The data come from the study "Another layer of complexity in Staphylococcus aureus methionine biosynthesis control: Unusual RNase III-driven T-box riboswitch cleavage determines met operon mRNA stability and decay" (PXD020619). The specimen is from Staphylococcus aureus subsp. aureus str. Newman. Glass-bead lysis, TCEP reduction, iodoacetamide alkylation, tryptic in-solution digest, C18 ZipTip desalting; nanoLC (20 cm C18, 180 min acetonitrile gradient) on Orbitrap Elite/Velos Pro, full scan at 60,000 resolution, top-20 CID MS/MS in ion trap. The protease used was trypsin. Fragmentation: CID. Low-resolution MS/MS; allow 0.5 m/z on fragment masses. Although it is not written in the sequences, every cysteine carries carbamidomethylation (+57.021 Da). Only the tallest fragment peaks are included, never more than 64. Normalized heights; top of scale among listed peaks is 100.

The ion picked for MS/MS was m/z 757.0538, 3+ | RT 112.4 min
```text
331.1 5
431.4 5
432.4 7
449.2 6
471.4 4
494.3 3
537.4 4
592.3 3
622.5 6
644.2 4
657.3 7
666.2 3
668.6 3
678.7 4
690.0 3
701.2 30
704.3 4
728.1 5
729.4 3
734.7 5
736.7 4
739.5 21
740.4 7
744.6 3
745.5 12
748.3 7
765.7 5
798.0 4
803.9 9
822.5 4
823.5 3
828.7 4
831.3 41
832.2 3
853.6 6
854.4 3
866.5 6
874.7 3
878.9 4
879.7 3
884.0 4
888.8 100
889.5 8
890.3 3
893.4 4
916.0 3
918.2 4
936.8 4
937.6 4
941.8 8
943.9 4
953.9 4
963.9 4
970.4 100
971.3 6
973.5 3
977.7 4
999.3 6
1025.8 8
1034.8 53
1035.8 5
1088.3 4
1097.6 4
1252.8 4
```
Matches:
* SNEYDMEPLILTLKPGASYK, 90%
Chemical formula: C102H161N23O33S
From protein: Uncharacterized protein (NWMN_0964, A0A0H3KFQ1)
Precursor neutral mass: 2268.140 Da
Labelled peaks:
```text
331.1 5 (b3)
431.4 5 (?)
432.4 7 (?)
449.2 6 (?)
471.4 4 (?)
494.3 3 (b4)
537.4 4 (?)
592.3 3 (b5-NH3)
622.5 6 (y6)
644.2 4 (?)
657.3 7 (?)
666.2 3 (?)
668.6 3 (?)
678.7 4 (?)
690.0 3 (?)
701.2 30 (y13(2+))
704.3 4 (?)
728.1 5 (?)
729.4 3 (?)
734.7 5 (?)
736.7 4 (?)
739.5 21 (?)
740.4 7 (?)
744.6 3 (?)
745.5 12 (?)
748.3 7 (?)
765.7 5 (y14(2+))
798.0 4 (?)
803.9 9 (?)
822.5 4 (?)
823.5 3 (?)
828.7 4 (?)
831.3 41 (y15(2+))
832.2 3 (?)
853.6 6 (?)
854.4 3 (?)
866.5 6 (?)
874.7 3 (?)
878.9 4 (?)
879.7 3 (?)
884.0 4 (?)
888.8 100 (y16(2+))
889.5 8 (?)
890.3 3 (?)
893.4 4 (?)
916.0 3 (?)
918.2 4 (?)
936.8 4 (?)
937.6 4 (?)
941.8 8 (?)
943.9 4 (?)
953.9 4 (?)
963.9 4 (?)
970.4 100 (y17(2+))
971.3 6 (?)
973.5 3 (?)
977.7 4 (?)
999.3 6 (?)
1025.8 8 (y18-H2O(2+))
1034.8 53 (y18(2+))
1035.8 5 (?)
1088.3 4 (?)
1097.6 4 (?)
1252.8 4 (?)
```